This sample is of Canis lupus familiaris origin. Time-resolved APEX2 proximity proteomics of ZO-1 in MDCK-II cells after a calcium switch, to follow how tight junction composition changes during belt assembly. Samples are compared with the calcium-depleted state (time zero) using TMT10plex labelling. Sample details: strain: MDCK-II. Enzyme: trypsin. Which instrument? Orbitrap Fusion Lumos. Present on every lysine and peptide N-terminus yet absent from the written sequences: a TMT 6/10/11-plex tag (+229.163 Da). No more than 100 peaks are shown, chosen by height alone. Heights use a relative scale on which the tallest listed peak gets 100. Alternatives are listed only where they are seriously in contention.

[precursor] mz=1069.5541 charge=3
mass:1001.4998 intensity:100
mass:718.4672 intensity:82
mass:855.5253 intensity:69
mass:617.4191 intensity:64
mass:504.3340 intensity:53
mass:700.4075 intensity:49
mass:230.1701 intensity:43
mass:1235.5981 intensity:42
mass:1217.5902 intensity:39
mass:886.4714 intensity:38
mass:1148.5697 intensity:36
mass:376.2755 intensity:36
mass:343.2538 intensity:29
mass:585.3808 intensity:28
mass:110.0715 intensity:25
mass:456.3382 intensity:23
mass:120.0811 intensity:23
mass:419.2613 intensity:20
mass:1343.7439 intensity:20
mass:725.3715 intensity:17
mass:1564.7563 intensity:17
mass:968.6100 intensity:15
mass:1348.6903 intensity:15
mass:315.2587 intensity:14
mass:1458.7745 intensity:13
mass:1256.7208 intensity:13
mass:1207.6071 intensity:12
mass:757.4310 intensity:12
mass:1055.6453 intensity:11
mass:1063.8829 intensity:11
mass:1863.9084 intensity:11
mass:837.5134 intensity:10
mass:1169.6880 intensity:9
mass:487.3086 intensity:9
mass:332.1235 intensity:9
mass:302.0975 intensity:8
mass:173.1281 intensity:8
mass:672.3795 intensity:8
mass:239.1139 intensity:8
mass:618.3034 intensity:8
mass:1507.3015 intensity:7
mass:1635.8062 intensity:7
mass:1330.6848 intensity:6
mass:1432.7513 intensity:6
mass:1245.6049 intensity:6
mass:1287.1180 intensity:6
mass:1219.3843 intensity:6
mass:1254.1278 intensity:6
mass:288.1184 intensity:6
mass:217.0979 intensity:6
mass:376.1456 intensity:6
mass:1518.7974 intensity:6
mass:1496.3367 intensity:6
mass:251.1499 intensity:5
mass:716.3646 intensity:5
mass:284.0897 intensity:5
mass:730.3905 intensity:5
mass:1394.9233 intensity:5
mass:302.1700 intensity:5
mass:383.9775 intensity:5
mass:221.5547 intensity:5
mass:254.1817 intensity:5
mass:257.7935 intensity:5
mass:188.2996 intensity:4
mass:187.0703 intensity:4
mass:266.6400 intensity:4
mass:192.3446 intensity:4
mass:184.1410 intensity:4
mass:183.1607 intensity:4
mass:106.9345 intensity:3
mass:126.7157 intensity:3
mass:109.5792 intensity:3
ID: LLEDGEDFSLTDALDSSNSLHTIQK (99%)
Mods: only the fixed ones
Chemical formula: C133[13C]8H226N32[15N]2O50
Explained intensity: 88%
Bonds covered: 23 of 24
Measured neutral mass: 3205.640 Da
Identified fragments: y1 +K at 376.28, y2 +Q at 504.33, y3 +I at 617.42, y4 +T at 718.47, y5 +H at 855.53, y6 +L at 968.61, y7 +S at 1055.65, y8 +N at 1169.69, y9 +S at 1256.72, y10 +S at 1343.74, y10^2 at 672.38, y11 +D at 1458.77, y21^2 at 1254.13, b1 +L at 343.25, b2 +L at 456.34, b3 +E at 585.38, b4 +D at 700.41, b5 +G at 757.43, b6 +E at 886.47, b7 +D at 1001.50, b8 +F at 1148.57, b9 +S at 1235.60, b10 +L at 1348.69, b12 +TD at 1564.76, b13 +A at 1635.81, b15 +LD at 1863.91, y2-NH3 at 487.31, y5-H2O at 837.51, y5-H2O^2 at 419.26, y21-NH3^2 at 1245.60, b9-H2O at 1217.59, b10-H2O at 1330.68, b22-NH3^2 at 1287.12, a1 at 315.26, a9 at 1207.61, precursor-NH3^3 at 1063.88, GE internal at 187.07, HT internal at 239.11, LH internal at 251.15, EDG-H2O internal at 284.09, TDA internal at 288.12, EDG internal at 302.10, SLT internal at 302.17, SSNS internal at 376.15, H immonium at 110.07, F immonium at 120.08, intact tag at 230.17